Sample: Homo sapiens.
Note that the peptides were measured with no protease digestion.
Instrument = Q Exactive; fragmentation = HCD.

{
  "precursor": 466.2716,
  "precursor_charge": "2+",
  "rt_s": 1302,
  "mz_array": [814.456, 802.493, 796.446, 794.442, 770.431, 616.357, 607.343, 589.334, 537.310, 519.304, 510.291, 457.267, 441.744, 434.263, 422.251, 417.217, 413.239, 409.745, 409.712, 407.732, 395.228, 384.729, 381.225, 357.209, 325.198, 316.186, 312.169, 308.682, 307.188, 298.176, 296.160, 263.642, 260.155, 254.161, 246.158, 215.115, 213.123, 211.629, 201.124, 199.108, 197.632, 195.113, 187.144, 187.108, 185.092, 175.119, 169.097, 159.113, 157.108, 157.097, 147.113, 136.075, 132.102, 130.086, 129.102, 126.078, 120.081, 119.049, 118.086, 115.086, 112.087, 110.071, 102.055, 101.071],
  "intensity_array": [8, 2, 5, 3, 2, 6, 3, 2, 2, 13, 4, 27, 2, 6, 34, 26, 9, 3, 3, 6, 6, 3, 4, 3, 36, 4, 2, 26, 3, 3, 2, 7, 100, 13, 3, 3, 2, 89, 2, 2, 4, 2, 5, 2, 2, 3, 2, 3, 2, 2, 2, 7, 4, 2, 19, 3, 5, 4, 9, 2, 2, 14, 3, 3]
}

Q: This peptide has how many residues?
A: The peptide is 9 residues long.

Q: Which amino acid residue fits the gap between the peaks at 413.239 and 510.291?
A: Difference 97.052, in line with proline (P) (residue mass 97.053).

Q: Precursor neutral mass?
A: Take the m/z, subtract 1.00728, multiply what remains by 2, and you get 930.529 Da.

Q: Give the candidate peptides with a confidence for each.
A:
1. RPAPPPPTV (99%)

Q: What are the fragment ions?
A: 112.087 -> immonium R-NH3, 118.086 -> y1, 169.097 -> PA internal, 195.113 -> PP internal, 199.108 -> PT internal, 201.124 -> y2-H2O, 211.629 -> b4++, 254.161 -> b2, 260.155 -> b5++, 296.160 -> PPT internal, 298.176 -> y3-H2O, 307.188 -> b3-H2O, 308.682 -> b6++, 316.186 -> y3, 325.198 -> b3, 357.209 -> b7++, 395.228 -> y4-H2O, 407.732 -> b8++, 413.239 -> y4, 422.251 -> b4, 457.267 -> precursor-H2O++, 510.291 -> y5, 519.304 -> b5, 589.334 -> y6-H2O, 607.343 -> y6, 616.357 -> b6, 796.446 -> b8-H2O, 814.456 -> b8